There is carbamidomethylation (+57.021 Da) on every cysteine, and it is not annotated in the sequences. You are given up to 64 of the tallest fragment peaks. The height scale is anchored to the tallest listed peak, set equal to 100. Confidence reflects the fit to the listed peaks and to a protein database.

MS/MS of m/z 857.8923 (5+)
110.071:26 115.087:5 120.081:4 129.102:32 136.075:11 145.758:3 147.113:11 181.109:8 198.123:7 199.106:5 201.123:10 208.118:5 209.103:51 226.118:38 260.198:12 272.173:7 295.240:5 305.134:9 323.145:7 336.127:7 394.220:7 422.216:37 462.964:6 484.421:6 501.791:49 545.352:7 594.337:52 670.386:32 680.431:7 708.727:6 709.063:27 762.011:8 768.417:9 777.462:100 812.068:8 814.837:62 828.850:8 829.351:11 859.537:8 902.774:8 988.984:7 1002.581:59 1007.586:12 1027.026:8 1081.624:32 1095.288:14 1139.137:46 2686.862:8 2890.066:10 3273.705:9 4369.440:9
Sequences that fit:
#1 HANVKIFSEKLLLLLNRGDDPVRIFKHEPQPPHSVLK 90%
Mods: none
Mass error: +5.6 ppm
Bond coverage: 9 of 36
Source protein: NCK-interacting protein with SH3 domain (NCKIPSD, Q9NZQ3)
Location: 580-616
Species: Homo sapiens
Neutral mass: 4284.425 Da
Stretches of unproven order: H1-A2, K5-D19, P21-E28, P29-Q30, P31-V35
Explained peaks:
147.11,y1+
260.20,y2+
777.46,y7+
1002.58,y9+
501.79,y9++
670.39,y17+++
708.73,y18+++
209.10,b2+
323.15,b3+
422.22,b4+
1081.62,b19++
1139.14,b20++
1095.29,b28+++
129.10,y1-H2O+
305.13,b3-H2O+
181.11,a2+
394.22,a4+
198.12,int. PQ-CO
226.12,int. PQ
545.35,int. RIFK
110.07,imm H
120.08,imm F

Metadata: The sample was obtained from Homo sapiens. Enzymatic digestion was performed using trypsin. Precursor fragmentation: HCD.